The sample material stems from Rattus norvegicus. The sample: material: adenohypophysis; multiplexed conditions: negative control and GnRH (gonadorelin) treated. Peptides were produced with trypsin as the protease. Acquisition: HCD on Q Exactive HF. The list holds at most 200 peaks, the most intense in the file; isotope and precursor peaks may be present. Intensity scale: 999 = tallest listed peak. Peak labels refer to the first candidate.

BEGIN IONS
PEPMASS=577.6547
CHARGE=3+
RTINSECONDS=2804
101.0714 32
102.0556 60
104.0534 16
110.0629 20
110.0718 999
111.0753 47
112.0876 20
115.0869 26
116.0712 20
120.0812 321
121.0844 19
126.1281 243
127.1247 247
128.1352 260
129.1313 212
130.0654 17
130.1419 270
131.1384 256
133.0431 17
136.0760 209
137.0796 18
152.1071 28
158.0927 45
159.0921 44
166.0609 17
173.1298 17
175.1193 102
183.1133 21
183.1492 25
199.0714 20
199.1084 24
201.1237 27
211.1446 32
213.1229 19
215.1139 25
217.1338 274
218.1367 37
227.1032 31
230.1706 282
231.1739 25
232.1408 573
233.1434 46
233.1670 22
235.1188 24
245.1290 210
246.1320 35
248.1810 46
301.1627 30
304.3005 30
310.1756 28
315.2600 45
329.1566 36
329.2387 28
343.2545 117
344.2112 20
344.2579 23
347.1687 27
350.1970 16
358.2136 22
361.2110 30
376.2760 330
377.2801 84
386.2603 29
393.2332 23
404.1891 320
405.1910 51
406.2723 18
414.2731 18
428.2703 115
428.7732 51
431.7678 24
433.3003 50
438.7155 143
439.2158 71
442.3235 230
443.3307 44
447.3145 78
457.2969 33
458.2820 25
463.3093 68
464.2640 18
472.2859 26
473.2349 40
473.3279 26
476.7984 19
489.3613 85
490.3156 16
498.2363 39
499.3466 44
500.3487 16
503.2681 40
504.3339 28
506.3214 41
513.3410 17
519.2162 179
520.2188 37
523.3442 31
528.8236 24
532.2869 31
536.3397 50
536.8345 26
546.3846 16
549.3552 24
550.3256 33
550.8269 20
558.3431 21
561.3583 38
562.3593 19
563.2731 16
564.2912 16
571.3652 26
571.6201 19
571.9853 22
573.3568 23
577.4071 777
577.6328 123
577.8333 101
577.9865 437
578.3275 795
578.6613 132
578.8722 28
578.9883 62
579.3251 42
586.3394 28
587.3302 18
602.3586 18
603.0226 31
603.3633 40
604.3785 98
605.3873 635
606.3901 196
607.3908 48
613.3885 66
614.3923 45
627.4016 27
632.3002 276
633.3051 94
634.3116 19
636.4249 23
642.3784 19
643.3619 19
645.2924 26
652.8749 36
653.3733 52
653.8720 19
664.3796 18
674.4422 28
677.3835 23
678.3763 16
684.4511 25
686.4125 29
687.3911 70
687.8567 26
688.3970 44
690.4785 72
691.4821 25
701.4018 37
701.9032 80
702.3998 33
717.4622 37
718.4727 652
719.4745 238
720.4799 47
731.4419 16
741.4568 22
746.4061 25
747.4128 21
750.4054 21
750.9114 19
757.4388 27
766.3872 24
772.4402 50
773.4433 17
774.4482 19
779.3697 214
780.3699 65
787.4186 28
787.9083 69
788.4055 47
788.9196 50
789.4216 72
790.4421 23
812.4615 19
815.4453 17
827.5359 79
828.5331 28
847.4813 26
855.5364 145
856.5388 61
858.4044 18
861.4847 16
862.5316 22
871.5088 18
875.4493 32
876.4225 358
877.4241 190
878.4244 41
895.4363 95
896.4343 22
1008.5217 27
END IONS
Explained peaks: [(110.07, "immonium H"), (111.08, "immonium H iso1"), (112.09, "immonium R-17"), (120.08, "immonium F"), (121.08, "immonium F iso1"), (126.13, "reporter"), (127.12, "reporter"), (128.14, "reporter"), (129.13, "reporter"), (130.14, "reporter"), (131.14, "reporter"), (136.08, "immonium Y"), (137.08, "immonium Y iso1"), (158.09, "y1-17"), (175.12, "y1"), (215.11, "y2-17"), (217.13, "PF-28 internal"), (218.14, "PF-28 internal iso1"), (230.17, "whole tag"), (231.17, "whole tag iso1"), (232.14, "y2"), (233.14, "y2 iso1"), (235.12, "HP internal"), (245.13, "PF internal"), (246.13, "PF internal iso1"), (315.26, "a1"), (329.16, "y3-18"), (343.25, "b1"), (344.26, "b1 iso1"), (347.17, "y3"), (358.21, "PFI internal"), (404.19, "y4"), (405.19, "y4 iso1"), (428.27, "b5^2"), (428.77, "b5^2 iso1"), (438.72, "y8^2"), (439.22, "y8^2 iso1"), (442.32, "b2"), (443.33, "b2 iso1"), (476.80, "b6^2"), (498.24, "y9-18^2"), (519.22, "y5"), (520.22, "y5 iso1"), (550.33, "b7^2"), (550.83, "b7^2 iso1"), (605.39, "b3"), (606.39, "b3 iso1"), (607.39, "b3 iso2"), (632.30, "y6"), (633.31, "y6 iso1"), (634.31, "y6 iso2"), (645.29, "PFIDGN[Deamidated] internal"), (664.38, "b9^2"), (690.48, "a4"), (691.48, "a4 iso1"), (718.47, "b4"), (719.47, "b4 iso1"), (720.48, "b4 iso2"), (750.41, "b11^2"), (750.91, "b11^2 iso1"), (779.37, "y7"), (780.37, "y7 iso1"), (827.54, "a5"), (828.53, "a5 iso1"), (855.54, "b5"), (856.54, "b5 iso1"), (858.40, "y8-18"), (876.42, "y8"), (877.42, "y8 iso1"), (878.42, "y8 iso2")]
Proposed sequence: [TMT6plex]-LVYIHPFIDGN[Deamidated]GR, 99%
Formula: C78[13C]4H124N19[15N]O21; Precursor error: +3.9 ppm; Matched intensity: 60%; Cleavages seen: 12 of 12; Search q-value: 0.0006